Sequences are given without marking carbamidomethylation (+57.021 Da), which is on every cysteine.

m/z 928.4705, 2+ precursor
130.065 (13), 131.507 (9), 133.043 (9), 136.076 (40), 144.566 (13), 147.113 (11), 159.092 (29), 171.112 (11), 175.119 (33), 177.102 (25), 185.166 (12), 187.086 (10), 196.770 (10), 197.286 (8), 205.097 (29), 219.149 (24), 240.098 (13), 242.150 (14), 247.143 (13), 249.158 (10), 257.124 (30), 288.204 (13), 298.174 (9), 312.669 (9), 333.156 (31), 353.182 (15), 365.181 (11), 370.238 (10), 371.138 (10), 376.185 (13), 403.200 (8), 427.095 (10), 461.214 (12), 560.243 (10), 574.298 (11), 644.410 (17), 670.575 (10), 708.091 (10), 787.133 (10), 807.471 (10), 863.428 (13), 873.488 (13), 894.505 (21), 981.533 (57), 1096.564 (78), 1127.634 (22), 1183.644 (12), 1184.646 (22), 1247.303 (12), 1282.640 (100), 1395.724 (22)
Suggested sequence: GFQQLWDSSYSGLVLR [secure]
Explained intensity: 61%
Neutral mass: 1854.926 Da
Peaks accounted for: y11 at 1282.640 | y10 at 1096.564 | y9 at 981.533 | Y immonium at 136.076 | y1 at 175.119 | b3 at 333.156 | internal-QQ at 257.124 | b2 at 205.097 | W immonium at 159.092 | a2 at 177.102 | y12 at 1395.724 | y8 at 894.505 | y6 at 644.410 | internal-QL at 242.150 | y2 at 288.204 | b4 at 461.214 | internal-GL at 171.112 | b5 at 574.298 | y7 at 807.471 | b2-18 at 187.086

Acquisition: The sample is from Dicentrarchus labrax. Sample details: material: liver; time: 85 days of feeding. For digestion, trypsin was used. The instrument used was Q Exactive.